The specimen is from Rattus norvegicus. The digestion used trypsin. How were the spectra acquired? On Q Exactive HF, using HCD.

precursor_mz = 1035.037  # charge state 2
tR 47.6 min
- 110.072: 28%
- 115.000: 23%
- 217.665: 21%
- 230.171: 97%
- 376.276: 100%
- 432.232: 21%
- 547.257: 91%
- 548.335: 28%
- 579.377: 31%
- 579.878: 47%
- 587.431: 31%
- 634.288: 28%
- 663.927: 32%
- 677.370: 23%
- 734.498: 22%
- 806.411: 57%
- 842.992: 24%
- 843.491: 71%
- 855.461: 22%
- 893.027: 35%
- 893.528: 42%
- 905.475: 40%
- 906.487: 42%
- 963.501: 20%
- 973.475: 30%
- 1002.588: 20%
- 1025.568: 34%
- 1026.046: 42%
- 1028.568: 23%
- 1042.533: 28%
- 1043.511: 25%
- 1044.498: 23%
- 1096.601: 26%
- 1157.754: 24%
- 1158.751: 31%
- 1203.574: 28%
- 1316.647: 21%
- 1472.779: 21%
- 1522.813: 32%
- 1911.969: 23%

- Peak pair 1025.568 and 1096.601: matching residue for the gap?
  The spacing comes out at 71.033. That corresponds to alanine (A), residue mass 71.037.

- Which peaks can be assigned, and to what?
  376.276: y1; 855.461: y5; 1025.568: y7; 1096.601: y8; 1522.813: y12; 432.232: b2; 547.257: b3; 634.288: b4; 973.475: b7; 1044.498: b8; 230.171: whole tag

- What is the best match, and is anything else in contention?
  (tmt)-SDDSPLEAGLAFTC(cam)K(tmt)
Match confidence: 0.99

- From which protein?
  Sarcosine dehydrogenase, mitochondrial (Sardh, Q64380), residues 787 to 801.

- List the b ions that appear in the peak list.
  b2, b3, b4, b7 and b8.